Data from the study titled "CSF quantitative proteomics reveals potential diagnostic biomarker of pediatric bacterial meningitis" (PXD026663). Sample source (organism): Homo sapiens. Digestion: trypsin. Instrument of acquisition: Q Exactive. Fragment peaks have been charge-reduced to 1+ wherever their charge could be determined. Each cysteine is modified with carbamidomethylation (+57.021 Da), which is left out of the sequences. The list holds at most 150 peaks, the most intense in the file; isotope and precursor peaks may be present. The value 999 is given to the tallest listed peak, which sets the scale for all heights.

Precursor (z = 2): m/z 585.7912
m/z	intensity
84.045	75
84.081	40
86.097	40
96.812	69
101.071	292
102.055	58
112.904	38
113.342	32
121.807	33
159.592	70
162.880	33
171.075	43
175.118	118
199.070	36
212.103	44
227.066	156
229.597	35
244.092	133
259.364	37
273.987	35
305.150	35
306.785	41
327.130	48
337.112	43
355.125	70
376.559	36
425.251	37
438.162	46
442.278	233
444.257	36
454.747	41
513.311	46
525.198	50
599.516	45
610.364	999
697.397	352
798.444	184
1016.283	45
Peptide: EDQTSPAPGLR
Match confidence: 0.99
Chemical formula: C48H79N15O19 | Calculated monoisotopic mass: 1169.5677 Da | Bond coverage: 6 of 10 | Protein match: Phosphoinositide-3-kinase-interacting protein 1 (PIK3IP1, Q96FE7) | Organism: Homo sapiens | Observed mass: 1169.568 Da | Order not fixed by the main ion series: E1-Q3, P8-L10
Peak labels:
175.118  y1
442.278  y4
513.311  y5
610.364  y6
697.397  y7
798.444  y8
425.251  y4-NH3
454.747  y9-H2O++
227.066  b2-H2O
355.125  b3-H2O
102.055  a1
244.092  DQ internal
84.045  imm(E-H2O)
86.097  imm(L/I)
101.071  imm(Q)